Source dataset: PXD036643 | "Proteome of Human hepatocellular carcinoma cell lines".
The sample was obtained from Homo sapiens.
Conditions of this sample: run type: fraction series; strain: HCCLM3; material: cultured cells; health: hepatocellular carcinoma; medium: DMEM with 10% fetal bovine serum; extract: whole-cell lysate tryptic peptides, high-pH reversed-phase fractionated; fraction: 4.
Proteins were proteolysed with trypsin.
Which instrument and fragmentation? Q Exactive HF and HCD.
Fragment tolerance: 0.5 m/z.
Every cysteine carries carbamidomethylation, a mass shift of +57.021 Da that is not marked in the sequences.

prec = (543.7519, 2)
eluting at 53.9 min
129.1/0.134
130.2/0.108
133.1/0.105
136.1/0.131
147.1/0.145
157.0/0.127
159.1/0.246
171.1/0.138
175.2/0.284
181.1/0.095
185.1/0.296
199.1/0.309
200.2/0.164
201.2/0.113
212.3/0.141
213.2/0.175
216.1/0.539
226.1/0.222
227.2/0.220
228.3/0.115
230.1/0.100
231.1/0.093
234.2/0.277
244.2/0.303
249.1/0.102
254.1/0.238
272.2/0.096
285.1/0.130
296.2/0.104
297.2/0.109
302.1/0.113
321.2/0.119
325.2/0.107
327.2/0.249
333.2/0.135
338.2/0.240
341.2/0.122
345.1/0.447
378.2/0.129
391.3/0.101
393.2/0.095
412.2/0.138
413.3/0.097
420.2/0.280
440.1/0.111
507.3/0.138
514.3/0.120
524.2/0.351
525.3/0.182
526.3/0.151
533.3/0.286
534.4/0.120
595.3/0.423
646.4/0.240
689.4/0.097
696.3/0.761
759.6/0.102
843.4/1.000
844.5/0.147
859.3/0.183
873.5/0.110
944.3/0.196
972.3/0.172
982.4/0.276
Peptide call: NEFTAWYR
Confidence: 99%
Also possible: -
Monoisotopic mass: 1085.4930 Da
Matched intensity: 39%
Bond coverage: 7 of 7
Taxon: Homo sapiens
Stretches of unproven order: none
Ions assigned:
175.2,y1
338.2,y2
524.2,y3
595.3,y4
696.3,y5
843.4,y6
972.3,y7
244.2,b2
391.3,b3
507.3,y3-NH3
226.1,b2-H2O
216.1,a2
136.1,imm(Y)
159.1,imm(W)
844.5,y6 isotope